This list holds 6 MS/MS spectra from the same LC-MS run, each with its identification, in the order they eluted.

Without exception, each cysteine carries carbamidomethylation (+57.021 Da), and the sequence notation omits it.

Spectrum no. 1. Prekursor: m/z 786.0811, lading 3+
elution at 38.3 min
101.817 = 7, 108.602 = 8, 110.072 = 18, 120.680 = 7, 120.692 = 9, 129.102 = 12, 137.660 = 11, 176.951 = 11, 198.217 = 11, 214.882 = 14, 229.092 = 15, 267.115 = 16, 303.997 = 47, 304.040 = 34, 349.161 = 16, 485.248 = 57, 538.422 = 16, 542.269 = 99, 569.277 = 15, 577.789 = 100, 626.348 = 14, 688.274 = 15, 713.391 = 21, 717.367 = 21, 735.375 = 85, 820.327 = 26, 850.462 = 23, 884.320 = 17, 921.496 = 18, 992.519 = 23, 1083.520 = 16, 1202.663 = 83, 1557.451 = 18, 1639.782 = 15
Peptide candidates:
1. RVNYTTPHNAPIAAHSHLTQK 90%
What each peak is: imm. H (110.072); y1-H2O (129.102); internal PHN (349.161); b8^2 (485.248); b9^2 (542.269); b10-NH3^2 (569.277); b10^2 (577.789); y6 (713.391); b6-H2O (717.367); b6 (735.375); y7 (850.462); y8 (921.496); y9 (992.519); b9 (1083.520); y11 (1202.663)

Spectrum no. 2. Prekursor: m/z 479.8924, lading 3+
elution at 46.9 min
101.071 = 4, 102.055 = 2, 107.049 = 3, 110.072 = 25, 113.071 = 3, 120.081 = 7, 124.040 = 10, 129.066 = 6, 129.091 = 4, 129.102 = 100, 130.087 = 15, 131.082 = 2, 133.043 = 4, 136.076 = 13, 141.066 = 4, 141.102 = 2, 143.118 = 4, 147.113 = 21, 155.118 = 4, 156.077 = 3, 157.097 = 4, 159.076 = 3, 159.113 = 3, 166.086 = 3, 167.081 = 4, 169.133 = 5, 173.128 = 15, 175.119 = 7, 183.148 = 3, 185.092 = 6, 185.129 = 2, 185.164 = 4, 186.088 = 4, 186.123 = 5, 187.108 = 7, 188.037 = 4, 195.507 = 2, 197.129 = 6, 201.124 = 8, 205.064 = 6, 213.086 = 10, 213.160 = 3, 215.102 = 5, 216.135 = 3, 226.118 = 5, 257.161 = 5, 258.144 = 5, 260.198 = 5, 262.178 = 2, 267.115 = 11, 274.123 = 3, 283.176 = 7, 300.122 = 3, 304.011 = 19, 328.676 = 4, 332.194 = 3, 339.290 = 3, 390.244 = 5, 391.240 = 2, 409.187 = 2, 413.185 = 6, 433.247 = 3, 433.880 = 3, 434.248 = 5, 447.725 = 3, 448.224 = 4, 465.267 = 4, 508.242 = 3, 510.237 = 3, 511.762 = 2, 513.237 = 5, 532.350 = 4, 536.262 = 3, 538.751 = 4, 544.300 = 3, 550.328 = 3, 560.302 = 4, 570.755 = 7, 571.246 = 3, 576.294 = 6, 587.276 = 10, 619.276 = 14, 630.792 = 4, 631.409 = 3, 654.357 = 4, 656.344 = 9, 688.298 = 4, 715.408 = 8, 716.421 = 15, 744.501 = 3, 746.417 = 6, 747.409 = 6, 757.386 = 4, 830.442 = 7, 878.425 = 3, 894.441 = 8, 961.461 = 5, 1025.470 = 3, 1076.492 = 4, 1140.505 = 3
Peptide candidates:
1. ISPDM[Oxidation]DKDEMLK 85%
2. ISPDMDKDEM[Oxidation]LK 10%
Positional isomers that this scan does not fully resolve.
What each peak is, taking the likeliest candidate: imm. E (102.055); y1-H2O (129.102); y1-NH3 (130.087); y1 (147.113); a2 (173.128); b2 (201.124); y2 (260.198); y3 (391.240); y10^3 (413.185); y8^2 (513.237); y9-CH4SO^2 (538.751); y9^2 (570.755); y10-CH4SO^2 (587.276); y10^2 (619.276); y7 (878.425); y8 (1025.470); y9-CH4SO (1076.492); y9 (1140.505)

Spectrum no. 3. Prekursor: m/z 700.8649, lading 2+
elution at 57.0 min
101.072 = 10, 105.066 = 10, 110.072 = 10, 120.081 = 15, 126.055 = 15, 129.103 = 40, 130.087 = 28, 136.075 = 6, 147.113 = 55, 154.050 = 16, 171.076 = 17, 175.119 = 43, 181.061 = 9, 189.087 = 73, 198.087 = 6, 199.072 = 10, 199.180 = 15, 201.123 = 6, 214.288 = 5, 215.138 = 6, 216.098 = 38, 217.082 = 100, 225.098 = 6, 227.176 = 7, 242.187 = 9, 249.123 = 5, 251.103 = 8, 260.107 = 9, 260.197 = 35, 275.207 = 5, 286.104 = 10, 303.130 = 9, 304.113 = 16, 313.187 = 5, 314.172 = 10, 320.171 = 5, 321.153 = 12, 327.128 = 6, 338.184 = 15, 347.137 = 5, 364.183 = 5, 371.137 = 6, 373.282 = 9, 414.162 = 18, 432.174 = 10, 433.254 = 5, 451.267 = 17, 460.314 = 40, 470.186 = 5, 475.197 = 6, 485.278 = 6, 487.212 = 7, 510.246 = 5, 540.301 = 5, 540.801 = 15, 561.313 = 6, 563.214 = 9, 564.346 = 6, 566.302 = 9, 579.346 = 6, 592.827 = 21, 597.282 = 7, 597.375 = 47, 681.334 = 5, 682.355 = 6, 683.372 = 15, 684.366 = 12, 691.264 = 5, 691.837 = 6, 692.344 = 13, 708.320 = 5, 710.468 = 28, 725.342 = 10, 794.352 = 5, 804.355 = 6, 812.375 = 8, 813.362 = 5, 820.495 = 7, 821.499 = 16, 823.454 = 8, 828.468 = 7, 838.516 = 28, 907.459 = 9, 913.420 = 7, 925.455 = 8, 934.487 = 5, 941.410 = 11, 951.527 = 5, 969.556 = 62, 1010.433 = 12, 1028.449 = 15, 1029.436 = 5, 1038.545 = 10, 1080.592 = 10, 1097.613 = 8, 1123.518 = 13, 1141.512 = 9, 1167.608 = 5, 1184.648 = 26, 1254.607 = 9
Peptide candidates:
1. SESQMQLHSIIK 99%
What each peak is: imm. Q (101.072); imm. H (110.072); y1-H2O (129.103); y1-NH3 (130.087); y1 (147.113); a2 (189.087); internal SQ-H2O (198.087); b2-H2O (199.072); internal II-CO (199.180); internal SI (201.123); internal SQ (216.098); b2 (217.082); internal HS (225.098); internal II (227.176); y2-H2O (242.187); internal QM (260.107); y2 (260.197); b3-H2O (286.104); b3 (304.113); internal LHS-H2O (320.171); internal LHS (338.184); internal SQM (347.137); y3 (373.282); b4-H2O (414.162); b4 (432.174); internal LHSI (451.267); y4 (460.314); internal SQMQ (475.197); y8^2 (485.278); internal MQLH (510.246); y9-H2O^2 (540.301); y9-NH3^2 (540.801); b5 (563.214); y10^2 (592.827); y5 (597.375); b6 (691.264); p-NH3^2 (692.344); b7 (804.355); y7 (838.516); a8 (913.420); b8 (941.410); y8 (969.556); b9-H2O (1010.433); b9 (1028.449); y9-NH3 (1080.592); y9 (1097.613); b10-H2O (1123.518); y10-NH3 (1167.608); y10 (1184.648); b11 (1254.607)

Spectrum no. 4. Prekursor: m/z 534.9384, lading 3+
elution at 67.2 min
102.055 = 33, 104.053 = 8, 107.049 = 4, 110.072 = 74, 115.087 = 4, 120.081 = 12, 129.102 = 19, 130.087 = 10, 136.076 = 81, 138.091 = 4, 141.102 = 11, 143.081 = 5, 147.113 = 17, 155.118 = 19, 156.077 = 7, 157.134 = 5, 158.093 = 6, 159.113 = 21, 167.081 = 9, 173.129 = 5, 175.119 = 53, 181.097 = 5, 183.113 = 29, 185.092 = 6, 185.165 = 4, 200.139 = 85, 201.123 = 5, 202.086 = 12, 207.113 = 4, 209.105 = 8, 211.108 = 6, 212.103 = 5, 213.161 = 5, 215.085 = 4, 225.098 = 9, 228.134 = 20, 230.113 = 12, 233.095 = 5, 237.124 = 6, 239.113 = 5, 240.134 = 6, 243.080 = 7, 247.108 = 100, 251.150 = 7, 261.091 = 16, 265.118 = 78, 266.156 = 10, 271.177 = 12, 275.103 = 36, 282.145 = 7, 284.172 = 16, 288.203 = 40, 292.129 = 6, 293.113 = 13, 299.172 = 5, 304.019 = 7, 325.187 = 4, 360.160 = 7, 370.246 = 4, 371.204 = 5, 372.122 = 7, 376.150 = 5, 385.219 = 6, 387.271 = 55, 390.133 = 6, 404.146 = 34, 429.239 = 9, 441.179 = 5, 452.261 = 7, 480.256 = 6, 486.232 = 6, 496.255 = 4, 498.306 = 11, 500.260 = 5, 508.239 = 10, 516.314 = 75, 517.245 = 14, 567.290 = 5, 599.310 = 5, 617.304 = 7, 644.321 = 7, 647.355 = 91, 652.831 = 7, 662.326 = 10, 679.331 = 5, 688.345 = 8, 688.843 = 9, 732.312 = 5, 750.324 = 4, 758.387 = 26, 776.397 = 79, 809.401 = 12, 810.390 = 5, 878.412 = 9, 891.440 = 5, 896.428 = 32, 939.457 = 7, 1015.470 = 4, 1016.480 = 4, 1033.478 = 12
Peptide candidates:
1. NLAASLHSFYNTHK 99%
What each peak is: imm. H (110.072); imm. F (120.081); y1-H2O (129.102); y1-NH3 (130.087); imm. Y (136.076); y1 (147.113); a2 (200.139); b2-NH3 (211.108); internal AAS-H2O (212.103); b2 (228.134); internal AAS (230.113); a3 (271.177); b3-NH3 (282.145); y2 (284.172); b3 (299.172); y3 (385.219); y8-H2O^2 (508.239); y8^2 (517.245); y10^2 (617.304); y5-H2O (644.321); y11^2 (652.831); y5 (662.326); y12-H2O^2 (679.331); y12^2 (688.345); y12^2 iso1 (688.843); b8-H2O (776.397); y6 (809.401); y7-H2O (878.412); y7 (896.428); y8-H2O (1015.470); y8-H2O iso1 (1016.480); y8 (1033.478)
Likely interfering peptide: EYEMEVIR/2 at m/z 534.76, with y1 (175.119); y2 (288.203); b2 (293.113); y3 (387.271); y4 (516.314); y5 (647.355); y7 (939.457)

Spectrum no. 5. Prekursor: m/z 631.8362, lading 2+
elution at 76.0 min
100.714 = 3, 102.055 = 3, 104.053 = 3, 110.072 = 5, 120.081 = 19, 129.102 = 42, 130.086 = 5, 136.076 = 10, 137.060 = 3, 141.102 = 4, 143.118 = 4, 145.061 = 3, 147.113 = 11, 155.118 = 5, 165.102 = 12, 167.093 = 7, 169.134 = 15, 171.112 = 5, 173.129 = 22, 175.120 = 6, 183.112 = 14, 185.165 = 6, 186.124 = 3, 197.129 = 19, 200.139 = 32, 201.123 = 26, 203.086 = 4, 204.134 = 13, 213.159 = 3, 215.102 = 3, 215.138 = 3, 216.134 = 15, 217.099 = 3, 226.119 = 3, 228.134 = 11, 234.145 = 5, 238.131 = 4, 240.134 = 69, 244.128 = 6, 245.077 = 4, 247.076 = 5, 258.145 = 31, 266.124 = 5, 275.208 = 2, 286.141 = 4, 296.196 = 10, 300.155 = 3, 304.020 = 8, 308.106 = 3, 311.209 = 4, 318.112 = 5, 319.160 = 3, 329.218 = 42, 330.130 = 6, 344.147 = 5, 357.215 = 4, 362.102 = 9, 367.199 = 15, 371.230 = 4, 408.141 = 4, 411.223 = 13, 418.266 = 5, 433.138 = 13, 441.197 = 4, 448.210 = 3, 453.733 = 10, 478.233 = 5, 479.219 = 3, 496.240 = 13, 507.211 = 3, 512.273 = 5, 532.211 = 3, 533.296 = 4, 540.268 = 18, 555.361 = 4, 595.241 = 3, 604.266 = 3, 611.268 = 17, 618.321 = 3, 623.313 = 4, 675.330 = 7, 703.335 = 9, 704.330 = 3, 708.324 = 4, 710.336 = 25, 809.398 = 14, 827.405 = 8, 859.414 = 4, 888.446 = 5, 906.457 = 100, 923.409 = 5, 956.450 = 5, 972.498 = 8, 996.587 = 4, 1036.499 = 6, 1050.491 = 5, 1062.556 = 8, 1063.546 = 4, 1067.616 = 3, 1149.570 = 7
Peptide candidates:
1. ISGVPVVDEYGK 99%
What each peak is: imm. E (102.055); y1-H2O (129.102); y1-NH3 (130.086); imm. Y (136.076); internal SG (145.061); y1 (147.113); internal VP-CO (169.134); a2 (173.129); b2-H2O (183.112); y2-H2O (186.124); internal VP (197.129); b2 (201.123); y2 (204.134); internal VD (215.102); internal SGV-H2O (226.119); b3-H2O (240.134); internal SGV (244.128); internal DE (245.077); b3 (258.145); internal VPV (296.196); a4 (329.218); internal VDE (344.147); b4 (357.215); y3 (367.199); internal DEY (408.141); internal PVVD (411.223); y8^2 (453.733); y4-H2O (478.233); y4-NH3 (479.219); y4 (496.240); internal VDEY (507.211); internal PVVDE (540.268); y5 (611.268); y6 (710.336); y7 (809.398); y8-H2O (888.446); y8 (906.457); y10 (1062.556); y11 (1149.570)

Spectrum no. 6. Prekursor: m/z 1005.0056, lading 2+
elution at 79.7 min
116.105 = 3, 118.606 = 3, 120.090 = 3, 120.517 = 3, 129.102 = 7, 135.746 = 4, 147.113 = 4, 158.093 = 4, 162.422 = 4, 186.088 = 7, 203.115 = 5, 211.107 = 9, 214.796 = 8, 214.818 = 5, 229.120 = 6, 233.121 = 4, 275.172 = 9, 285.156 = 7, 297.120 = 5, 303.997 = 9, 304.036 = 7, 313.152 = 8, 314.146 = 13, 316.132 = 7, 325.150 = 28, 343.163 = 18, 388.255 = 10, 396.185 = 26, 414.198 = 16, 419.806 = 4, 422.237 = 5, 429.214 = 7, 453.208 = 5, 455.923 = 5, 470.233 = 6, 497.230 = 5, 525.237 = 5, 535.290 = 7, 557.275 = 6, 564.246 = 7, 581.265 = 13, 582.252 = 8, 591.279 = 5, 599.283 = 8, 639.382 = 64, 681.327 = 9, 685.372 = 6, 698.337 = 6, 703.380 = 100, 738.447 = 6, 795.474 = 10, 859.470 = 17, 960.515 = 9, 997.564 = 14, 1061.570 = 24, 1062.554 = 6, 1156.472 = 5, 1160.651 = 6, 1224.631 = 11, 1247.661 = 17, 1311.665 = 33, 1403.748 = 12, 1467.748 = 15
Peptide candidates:
1. EVNAQGVSYTTGVPAM[Oxidation]IGAK 99%
What each peak is: y1-H2O (129.102); y1 (147.113); internal NA-CO (158.093); internal NA (186.088); b2-H2O (211.107); b2 (229.120); y3 (275.172); internal VNA (285.156); internal NAQ (314.146); internal PAM[Oxidation] (316.132); b3-H2O (325.150); b3 (343.163); y4 (388.255); b4-H2O (396.185); b4 (414.198); internal PAM[Oxidation]I (429.214); b5-NH3 (525.237); y5 (535.290); internal PAM[Oxidation]IGA (557.275); b6-H2O (581.265); b6-NH3 (582.252); b6 (599.283); y7-CH4SO (639.382); b7-NH3 (681.327); b7 (698.337); y7 (703.380); y8-CH4SO (738.447); y9-CH4SO (795.474); y9 (859.470); y10 (960.515); y11-CH4SO (997.564); y11 (1061.570); y12 (1224.631); y13-CH4SO (1247.661); y13 (1311.665); y15-CH4SO (1403.748); y15 (1467.748)

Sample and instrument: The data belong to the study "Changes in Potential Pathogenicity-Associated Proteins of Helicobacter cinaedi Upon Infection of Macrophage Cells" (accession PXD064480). The sample is from Helicobacter cinaedi CCUG 18818 = ATCC BAA-847. Conditions of this sample: strain: ATCC BAA-847. Peptides were generated by digestion with trypsin. Data were collected on Q Exactive HF.